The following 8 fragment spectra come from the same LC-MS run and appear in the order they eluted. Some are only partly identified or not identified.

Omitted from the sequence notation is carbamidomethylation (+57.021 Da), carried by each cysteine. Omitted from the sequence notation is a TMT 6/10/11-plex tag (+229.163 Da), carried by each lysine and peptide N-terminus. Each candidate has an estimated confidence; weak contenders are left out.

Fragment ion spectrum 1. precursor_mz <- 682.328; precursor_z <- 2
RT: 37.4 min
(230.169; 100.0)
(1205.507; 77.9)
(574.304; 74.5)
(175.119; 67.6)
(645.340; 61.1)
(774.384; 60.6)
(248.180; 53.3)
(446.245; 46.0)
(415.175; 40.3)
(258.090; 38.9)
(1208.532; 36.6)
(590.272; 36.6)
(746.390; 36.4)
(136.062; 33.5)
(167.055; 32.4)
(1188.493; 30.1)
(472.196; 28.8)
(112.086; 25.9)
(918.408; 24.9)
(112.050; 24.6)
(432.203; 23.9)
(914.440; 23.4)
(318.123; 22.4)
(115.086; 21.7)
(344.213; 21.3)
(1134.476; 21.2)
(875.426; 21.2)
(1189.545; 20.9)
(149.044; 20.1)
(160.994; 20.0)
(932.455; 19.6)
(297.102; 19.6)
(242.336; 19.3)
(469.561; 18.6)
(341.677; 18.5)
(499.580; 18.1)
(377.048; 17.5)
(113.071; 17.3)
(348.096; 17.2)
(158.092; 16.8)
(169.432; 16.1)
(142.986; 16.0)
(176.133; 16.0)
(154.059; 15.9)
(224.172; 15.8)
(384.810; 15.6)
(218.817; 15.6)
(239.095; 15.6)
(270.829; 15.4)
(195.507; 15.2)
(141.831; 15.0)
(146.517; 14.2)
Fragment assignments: 112.09 -> imm. R-17, 158.09 -> y1-17, 175.12 -> y1, 230.17 -> whole tag, 318.12 -> y2-17, 415.18 -> y3-17, 432.20 -> y3, 446.25 -> b2, 472.20 -> y4-17, 574.30 -> b3, 590.27 -> y5, 645.34 -> b4, 746.39 -> a5, 774.38 -> b5, 875.43 -> b6, 914.44 -> b7-18, 918.41 -> y8, 932.46 -> b7, 1189.55 -> b9
Match: SEQAETGPCR
Match confidence: high, 99%

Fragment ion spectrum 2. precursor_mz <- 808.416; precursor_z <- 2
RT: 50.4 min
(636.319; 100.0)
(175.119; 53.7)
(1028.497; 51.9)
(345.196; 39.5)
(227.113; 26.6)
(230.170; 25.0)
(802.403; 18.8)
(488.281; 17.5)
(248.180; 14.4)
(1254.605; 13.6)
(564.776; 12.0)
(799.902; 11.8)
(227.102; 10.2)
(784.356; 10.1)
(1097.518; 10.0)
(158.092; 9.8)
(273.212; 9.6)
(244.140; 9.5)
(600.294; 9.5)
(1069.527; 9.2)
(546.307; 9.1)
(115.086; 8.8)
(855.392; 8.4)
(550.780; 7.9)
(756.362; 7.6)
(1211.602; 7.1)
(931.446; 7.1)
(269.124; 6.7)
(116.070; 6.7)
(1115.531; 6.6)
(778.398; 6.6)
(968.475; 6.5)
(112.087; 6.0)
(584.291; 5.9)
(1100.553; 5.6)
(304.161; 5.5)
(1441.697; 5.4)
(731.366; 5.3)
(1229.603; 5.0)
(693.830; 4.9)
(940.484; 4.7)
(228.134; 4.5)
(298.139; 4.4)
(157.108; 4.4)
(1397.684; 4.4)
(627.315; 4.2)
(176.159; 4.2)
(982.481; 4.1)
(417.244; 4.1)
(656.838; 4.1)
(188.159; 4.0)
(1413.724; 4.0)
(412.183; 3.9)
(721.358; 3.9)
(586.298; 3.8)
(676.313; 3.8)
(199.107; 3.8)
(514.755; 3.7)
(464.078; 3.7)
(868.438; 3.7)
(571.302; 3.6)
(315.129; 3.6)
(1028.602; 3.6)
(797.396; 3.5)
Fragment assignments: 112.09 -> imm. R-17, 157.11 -> y1-18, 158.09 -> y1-17, 175.12 -> y1, 199.11 -> internal-PE-28, 227.10 -> internal-PE, 230.17 -> whole tag, 244.14 -> internal-SR, 298.14 -> internal-PEA, 304.16 -> y2, 315.13 -> internal-EAN, 345.20 -> b1, 412.18 -> internal-PEAN, 417.24 -> y3, 488.28 -> y4, 514.76 -> y9(2+), 564.78 -> b8(2+), 571.30 -> b3-17, 584.29 -> y10-17(2+), 600.29 -> b9(2+), 627.32 -> y11-18(2+), 636.32 -> y11(2+), 656.84 -> b10(2+), 721.36 -> b11(2+), 731.37 -> y6, 797.40 -> b5-17, 799.90 -> prec-17(2+), 802.40 -> y7, 868.44 -> b6-17, 931.45 -> y8, 982.48 -> b7-17, 1028.50 -> y9, 1254.61 -> y11-17, 1441.70 -> b11
Match: N(deam)SRPEANEALER
Match confidence: high, 99%

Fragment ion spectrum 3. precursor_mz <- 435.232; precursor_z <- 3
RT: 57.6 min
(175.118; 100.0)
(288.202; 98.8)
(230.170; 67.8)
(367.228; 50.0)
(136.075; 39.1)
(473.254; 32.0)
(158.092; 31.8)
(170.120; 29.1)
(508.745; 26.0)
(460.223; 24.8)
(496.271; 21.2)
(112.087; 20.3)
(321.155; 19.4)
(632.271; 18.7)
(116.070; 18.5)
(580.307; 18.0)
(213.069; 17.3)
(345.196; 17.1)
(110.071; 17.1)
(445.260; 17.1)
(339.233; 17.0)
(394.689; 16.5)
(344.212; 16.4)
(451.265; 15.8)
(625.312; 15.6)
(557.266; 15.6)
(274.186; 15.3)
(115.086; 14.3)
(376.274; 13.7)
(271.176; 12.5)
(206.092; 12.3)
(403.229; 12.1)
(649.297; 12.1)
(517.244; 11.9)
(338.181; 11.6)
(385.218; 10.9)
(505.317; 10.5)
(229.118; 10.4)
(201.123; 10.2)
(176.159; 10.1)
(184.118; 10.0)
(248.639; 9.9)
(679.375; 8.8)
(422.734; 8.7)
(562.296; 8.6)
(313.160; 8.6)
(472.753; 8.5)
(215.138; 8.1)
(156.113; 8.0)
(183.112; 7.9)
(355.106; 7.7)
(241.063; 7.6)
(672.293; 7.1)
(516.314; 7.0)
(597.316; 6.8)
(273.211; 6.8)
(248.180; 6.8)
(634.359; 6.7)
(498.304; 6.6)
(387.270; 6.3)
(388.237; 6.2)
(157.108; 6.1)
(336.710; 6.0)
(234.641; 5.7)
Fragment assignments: 112.09 -> imm. R-17, 157.11 -> y1-18, 158.09 -> y1-17, 175.12 -> y1, 230.17 -> whole tag, 271.18 -> y2-17, 288.20 -> y2, 336.71 -> y5(2+), 345.20 -> b1, 385.22 -> y3-18, 394.69 -> b5(2+), 403.23 -> y3, 422.73 -> y7(2+), 460.22 -> b2, 498.30 -> y4-18, 508.75 -> b7(2+), 516.31 -> y4, 517.24 -> b3, 632.27 -> b4
Match: DN(deam)GDRIDLR
Match confidence: high, 99%

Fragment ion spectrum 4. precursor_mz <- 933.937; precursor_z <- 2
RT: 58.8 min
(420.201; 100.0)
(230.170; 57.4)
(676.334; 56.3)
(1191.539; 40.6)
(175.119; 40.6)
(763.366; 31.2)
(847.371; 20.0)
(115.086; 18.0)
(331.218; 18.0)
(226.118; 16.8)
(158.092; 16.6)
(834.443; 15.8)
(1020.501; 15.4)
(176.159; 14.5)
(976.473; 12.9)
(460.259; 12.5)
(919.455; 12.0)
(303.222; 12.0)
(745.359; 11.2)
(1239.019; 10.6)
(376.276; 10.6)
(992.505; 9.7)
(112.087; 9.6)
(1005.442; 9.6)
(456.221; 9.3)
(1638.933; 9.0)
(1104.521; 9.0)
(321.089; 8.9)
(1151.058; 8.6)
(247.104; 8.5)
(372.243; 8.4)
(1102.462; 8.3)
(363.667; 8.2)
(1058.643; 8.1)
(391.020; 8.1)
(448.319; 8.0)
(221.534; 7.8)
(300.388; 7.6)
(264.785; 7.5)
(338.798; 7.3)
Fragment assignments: 112.09 -> imm. R-17, 158.09 -> y1-17, 175.12 -> y1, 226.12 -> internal-PQ, 230.17 -> whole tag, 303.22 -> a1, 331.22 -> b1, 420.20 -> y4, 460.26 -> b2, 676.33 -> b4, 745.36 -> b5-18, 763.37 -> b5, 847.37 -> y8, 919.46 -> b7, 992.51 -> a8, 1005.44 -> y10, 1020.50 -> b8, 1191.54 -> y12
Match: TETDSVGTPQSN(deam)GGMR
Match confidence: high, 99%

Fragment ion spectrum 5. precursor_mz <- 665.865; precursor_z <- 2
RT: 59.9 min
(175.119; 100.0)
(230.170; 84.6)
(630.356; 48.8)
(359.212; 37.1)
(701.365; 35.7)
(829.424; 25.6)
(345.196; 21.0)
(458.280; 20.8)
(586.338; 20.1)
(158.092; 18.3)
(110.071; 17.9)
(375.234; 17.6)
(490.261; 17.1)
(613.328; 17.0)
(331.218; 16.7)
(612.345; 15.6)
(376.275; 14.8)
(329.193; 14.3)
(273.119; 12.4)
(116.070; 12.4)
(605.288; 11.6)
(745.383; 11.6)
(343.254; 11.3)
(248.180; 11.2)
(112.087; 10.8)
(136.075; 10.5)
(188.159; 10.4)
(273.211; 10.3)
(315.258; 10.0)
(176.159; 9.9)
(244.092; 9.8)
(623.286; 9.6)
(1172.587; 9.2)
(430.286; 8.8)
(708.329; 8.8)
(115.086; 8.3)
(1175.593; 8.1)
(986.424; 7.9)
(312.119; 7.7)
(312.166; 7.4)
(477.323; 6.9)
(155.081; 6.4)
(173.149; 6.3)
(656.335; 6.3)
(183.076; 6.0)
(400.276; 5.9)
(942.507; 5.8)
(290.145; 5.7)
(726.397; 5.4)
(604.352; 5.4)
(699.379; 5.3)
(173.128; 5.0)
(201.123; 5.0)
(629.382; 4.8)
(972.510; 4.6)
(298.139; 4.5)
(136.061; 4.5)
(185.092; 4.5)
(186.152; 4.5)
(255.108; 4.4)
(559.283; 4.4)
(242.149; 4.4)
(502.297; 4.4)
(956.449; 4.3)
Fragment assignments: 112.09 -> imm. R-17, 158.09 -> y1-17, 175.12 -> y1, 230.17 -> whole tag, 242.15 -> internal-QL, 244.09 -> internal-QN(deam), 273.12 -> y2-17, 290.15 -> y2, 331.22 -> a1, 359.21 -> b1, 430.29 -> a2, 458.28 -> b2, 502.30 -> y4, 586.34 -> b3, 612.35 -> y5-18, 613.33 -> y5-17, 630.36 -> y5, 701.37 -> b4, 745.38 -> y6, 829.42 -> b5, 942.51 -> b6, 972.51 -> y8
Match: EVQN(deam)QLVDR
Match confidence: high, 99%

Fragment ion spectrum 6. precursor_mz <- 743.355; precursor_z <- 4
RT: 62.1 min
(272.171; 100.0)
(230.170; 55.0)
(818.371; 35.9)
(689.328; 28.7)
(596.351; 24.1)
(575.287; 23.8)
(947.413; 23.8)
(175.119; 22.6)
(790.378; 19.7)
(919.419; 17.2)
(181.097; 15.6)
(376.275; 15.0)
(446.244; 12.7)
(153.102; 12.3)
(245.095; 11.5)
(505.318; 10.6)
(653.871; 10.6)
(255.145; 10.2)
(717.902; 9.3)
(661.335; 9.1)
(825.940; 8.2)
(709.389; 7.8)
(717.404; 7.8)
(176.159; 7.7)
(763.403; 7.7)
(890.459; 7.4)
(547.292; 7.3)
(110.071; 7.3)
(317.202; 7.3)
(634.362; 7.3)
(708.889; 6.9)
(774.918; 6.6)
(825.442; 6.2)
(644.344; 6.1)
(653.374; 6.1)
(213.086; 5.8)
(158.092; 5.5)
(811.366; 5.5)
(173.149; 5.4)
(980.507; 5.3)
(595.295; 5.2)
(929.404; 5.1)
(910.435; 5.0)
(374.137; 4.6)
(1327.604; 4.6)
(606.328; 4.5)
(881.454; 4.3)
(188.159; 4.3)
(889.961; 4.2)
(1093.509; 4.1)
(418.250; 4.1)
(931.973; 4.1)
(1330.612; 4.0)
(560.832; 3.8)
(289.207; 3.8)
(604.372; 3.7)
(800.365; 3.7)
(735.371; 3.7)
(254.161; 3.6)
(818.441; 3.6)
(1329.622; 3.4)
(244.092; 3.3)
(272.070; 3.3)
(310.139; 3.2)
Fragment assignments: 230.17 -> whole tag, 289.21 -> a1, 317.20 -> b1, 374.14 -> internal-EPM(ox), 376.28 -> y1, 418.25 -> a2, 446.24 -> b2, 505.32 -> y2, 547.29 -> a3, 560.83 -> y5(2+), 575.29 -> b3, 596.35 -> y6(2+), 634.36 -> y3, 653.37 -> y7(2+), 653.87 -> y7(2+)+i, 661.34 -> a4, 689.33 -> b4, 708.89 -> y8-17(2+), 709.39 -> y8-17(2+)+i, 717.40 -> y8(2+), 717.90 -> y8(2+)+i, 763.40 -> y4, 774.92 -> y9(2+), 790.38 -> a5, 800.37 -> b5-18, 818.37 -> b5, 825.44 -> y10(2+), 825.94 -> y10(2+)+i, 881.45 -> y11-17(2+), 889.96 -> y11(2+), 890.46 -> y11(2+)+i, 919.42 -> a6, 929.40 -> b6-18, 947.41 -> b6
Match: SEENEEPM(ox)ETDQNAKEEEK picked at isotope +1
Match confidence: low, 55%

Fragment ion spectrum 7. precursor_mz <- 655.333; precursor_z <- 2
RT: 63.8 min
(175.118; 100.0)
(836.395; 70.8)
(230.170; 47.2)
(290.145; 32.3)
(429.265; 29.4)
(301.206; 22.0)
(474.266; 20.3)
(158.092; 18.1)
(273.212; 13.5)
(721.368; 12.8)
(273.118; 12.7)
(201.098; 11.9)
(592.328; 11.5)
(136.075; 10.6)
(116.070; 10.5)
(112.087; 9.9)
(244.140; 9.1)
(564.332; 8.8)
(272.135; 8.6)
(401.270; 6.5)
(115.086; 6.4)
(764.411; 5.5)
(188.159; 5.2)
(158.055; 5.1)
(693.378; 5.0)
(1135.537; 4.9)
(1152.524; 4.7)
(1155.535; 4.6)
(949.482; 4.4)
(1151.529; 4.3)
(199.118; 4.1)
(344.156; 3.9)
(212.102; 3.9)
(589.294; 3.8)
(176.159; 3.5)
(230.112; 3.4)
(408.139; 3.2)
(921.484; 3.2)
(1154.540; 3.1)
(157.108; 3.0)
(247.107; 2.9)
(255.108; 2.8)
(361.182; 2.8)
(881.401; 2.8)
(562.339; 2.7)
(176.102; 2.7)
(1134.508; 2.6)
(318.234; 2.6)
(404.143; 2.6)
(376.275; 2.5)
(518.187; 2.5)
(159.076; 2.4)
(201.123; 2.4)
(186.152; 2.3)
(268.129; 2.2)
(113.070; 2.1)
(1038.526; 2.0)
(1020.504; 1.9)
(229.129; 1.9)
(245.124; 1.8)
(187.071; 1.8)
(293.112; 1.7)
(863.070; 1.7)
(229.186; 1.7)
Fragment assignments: 112.09 -> imm. R-17, 136.08 -> imm. Y, 157.11 -> y1-18, 158.09 -> y1-17, 159.08 -> internal-AN(deam)-28, 175.12 -> y1, 187.07 -> internal-AN(deam), 230.17 -> whole tag, 272.14 -> y2-18, 273.12 -> y2-17, 273.21 -> a1, 290.15 -> y2, 293.11 -> internal-YE, 301.21 -> b1, 344.16 -> y3-17, 361.18 -> y3, 401.27 -> a2, 408.14 -> internal-YED, 429.27 -> b2, 474.27 -> y4, 564.33 -> a3, 589.29 -> y5, 592.33 -> b3, 693.38 -> a4, 721.37 -> b4, 836.40 -> b5, 881.40 -> y7, 921.48 -> a6, 949.48 -> b6, 1135.54 -> b8
Match: AQYEDIAN(deam)R
Match confidence: high, 99%

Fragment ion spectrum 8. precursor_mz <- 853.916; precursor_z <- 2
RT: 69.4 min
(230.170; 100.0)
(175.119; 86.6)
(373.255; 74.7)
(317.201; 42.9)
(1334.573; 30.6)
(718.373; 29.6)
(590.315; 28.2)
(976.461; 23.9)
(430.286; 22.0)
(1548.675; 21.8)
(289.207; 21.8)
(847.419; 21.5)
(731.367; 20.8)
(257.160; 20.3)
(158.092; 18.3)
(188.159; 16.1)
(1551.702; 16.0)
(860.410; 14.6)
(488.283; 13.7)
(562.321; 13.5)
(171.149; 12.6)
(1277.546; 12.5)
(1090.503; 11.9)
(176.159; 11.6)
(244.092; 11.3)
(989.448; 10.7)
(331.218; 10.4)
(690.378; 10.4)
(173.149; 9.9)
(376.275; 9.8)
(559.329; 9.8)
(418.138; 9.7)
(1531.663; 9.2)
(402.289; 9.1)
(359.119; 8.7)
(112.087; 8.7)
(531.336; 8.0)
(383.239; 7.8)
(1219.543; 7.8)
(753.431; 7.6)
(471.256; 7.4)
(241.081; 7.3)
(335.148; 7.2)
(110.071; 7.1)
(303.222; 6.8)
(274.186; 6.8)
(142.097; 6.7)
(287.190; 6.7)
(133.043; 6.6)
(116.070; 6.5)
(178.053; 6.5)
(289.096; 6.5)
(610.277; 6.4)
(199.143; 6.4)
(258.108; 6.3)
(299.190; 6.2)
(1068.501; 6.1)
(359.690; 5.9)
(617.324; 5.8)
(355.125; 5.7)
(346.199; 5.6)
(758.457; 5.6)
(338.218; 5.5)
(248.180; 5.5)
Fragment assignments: 112.09 -> imm. R-17, 133.04 -> imm. C(cam), 158.09 -> y1-17, 171.15 -> internal-VV-28, 175.12 -> y1, 199.14 -> internal-VV, 230.17 -> whole tag, 244.09 -> internal-EN, 257.16 -> y2-17, 258.11 -> internal-QE, 274.19 -> y2, 289.10 -> internal-CQ, 289.21 -> a1, 317.20 -> b1, 359.12 -> internal-NED, 373.26 -> y3, 402.29 -> a2, 418.14 -> internal-CQE, 430.29 -> b2, 471.26 -> y4-17, 488.28 -> y4, 562.32 -> a3, 590.32 -> b3, 617.32 -> y5, 690.38 -> a4, 718.37 -> b4, 731.37 -> y6, 847.42 -> b5, 860.41 -> y7, 976.46 -> b6, 989.45 -> y8, 1090.50 -> b7, 1219.54 -> b8, 1277.55 -> y10, 1334.57 -> b9
Match: SLCQEENEDVVR
Match confidence: high, 99%

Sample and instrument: Biological source: Homo sapiens. The study asks how pancreatic cancer cells adapt to pharmacologic inhibition of the amino acid transporter LAT1. MIA PaCa-2 cells were treated with the LAT1 inhibitor JPH203, and a second experiment combined it with the AKT inhibitor MK-2206. Each experiment is one TMT-multiplexed set: the phosphoproteomics set was enriched by IMAC and run as several fractions, and the combination set was run as two runs. Conditions of this sample: strain: MIA PaCa-2; material: cells. Proteolysis was carried out with trypsin. Mass spectrometer used: Q Exactive.